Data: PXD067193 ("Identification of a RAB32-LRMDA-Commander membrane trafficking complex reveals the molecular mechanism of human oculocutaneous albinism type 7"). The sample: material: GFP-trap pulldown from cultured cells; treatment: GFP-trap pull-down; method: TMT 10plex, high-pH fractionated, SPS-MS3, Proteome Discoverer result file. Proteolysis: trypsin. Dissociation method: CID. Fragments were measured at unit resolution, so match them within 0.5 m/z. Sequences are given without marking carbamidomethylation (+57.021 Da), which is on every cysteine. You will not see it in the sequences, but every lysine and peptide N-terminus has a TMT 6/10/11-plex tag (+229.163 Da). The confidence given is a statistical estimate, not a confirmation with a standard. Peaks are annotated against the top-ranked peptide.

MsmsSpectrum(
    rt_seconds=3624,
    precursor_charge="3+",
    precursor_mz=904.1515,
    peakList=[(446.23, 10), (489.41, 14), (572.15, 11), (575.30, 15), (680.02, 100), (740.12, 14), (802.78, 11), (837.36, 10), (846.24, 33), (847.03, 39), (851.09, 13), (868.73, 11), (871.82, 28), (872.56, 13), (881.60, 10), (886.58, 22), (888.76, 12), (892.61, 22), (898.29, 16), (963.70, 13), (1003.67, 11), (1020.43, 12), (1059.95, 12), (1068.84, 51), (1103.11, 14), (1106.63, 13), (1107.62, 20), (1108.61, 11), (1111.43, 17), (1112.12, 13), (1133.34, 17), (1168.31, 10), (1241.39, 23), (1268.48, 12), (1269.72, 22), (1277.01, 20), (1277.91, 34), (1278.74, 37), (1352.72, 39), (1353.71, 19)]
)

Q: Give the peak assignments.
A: [(489.41, "y2"), (1107.62, "y8"), (1352.72, "y11"), (963.70, "y14++"), (1068.84, "y16++"), (1133.34, "y17++"), (446.23, "b2"), (575.30, "b3"), (572.15, "b6++"), (680.02, "b8++"), (802.78, "b11++"), (846.24, "b12++"), (1003.67, "b15++"), (1111.43, "b17++"), (1168.31, "b18++"), (1020.43, "y15++ or y7"), (898.29, "precursor-H2O+++"), (1108.61, "y8 M+1"), (1353.71, "y11 M+1")]

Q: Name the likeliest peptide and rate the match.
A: SEEPLKTDSSASNSNSELK
How sure: 99%

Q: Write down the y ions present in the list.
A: y2, y8, y11, y14, y16 and y17.

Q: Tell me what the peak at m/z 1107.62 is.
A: mz=1107.62; ion=y8; description=the last 8 residues (SNSNSELK), charge 1+

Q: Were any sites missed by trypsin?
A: 1, namely after K6.

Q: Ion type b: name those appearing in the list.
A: b2, b3, b6, b8, b11, b12, b15, b17 and b18.